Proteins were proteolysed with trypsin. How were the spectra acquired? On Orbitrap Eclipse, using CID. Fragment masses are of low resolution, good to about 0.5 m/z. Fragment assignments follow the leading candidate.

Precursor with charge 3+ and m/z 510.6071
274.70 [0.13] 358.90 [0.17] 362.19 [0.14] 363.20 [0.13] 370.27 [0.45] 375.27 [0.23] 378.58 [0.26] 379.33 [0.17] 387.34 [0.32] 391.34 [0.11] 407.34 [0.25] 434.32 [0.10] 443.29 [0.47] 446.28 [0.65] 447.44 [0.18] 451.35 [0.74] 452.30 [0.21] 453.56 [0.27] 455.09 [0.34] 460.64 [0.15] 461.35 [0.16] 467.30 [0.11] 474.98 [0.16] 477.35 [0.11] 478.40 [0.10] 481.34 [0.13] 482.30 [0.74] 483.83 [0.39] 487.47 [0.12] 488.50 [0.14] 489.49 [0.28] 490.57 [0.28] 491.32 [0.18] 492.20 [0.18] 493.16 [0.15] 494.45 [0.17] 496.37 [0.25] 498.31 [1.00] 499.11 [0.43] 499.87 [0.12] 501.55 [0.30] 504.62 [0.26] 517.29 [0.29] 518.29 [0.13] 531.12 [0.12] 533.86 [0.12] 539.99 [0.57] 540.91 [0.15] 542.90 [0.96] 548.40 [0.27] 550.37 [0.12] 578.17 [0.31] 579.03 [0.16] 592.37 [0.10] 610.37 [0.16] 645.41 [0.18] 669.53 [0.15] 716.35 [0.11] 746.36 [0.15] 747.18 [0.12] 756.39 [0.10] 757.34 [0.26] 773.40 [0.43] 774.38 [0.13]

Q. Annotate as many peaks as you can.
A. 375.27 y3, 446.28 y4, 517.29 y5, 645.41 y6, 773.40 y7, 387.34 y7++, 460.64 y8++, 362.19 b1, 610.37 b3, 757.34 b4, 443.29 b5++, 542.90 b7++, 578.17 b8++, 592.37 b3-H2O, 498.31 b6-H2O++, 481.34 a2, 447.44 y4 M+1, 518.29 y5 M+1, 774.38 y7 M+1

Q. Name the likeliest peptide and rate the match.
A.
#1 [TMTpro]-GFTM[Oxidation]QQAASLR (confidence 99%)

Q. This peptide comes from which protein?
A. Retinaldehyde-binding protein 1 (RLBP1, P12271), residues 206 to 216.